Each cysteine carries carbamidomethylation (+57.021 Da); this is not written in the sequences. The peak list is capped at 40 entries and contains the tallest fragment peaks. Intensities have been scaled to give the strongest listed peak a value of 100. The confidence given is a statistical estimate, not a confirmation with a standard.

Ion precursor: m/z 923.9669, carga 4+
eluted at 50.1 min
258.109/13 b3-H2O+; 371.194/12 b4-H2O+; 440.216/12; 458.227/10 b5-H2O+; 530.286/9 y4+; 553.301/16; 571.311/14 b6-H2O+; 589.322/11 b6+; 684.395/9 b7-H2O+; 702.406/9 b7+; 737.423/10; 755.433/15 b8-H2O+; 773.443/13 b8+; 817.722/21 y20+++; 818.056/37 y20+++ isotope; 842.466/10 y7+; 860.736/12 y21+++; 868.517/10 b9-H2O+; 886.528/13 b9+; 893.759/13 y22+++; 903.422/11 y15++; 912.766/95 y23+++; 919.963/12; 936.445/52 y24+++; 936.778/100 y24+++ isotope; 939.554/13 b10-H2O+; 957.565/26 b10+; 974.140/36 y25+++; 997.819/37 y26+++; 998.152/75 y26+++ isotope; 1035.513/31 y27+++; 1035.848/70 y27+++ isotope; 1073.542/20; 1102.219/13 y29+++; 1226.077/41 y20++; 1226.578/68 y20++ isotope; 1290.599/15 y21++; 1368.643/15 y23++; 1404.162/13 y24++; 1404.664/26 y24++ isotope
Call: TSSLSILAIAGVEPYQEKPGEEYMNE[Methyl]AQLAHFR - 10%; alternatively TSSLSILAIAGVEPYQEKPGEE[Methyl]YMNEAQLAHFR - 10%; alternatively TSSLSILAIAGVEPYQEKPGE[Methyl]EYMNEAQLAHFR - 10%
The peaks do not settle the modification site.
Precursor neutral mass: 3691.838 Da

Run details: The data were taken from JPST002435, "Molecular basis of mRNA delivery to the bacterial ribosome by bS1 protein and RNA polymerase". Sample organism: Escherichia coli. Experimental condition: fraction: peptide SEC fraction 6. The peptides come from proteins digested with trypsin. Tandem mass spectra were obtained on Orbitrap Fusion Lumos by means of HCD fragmentation.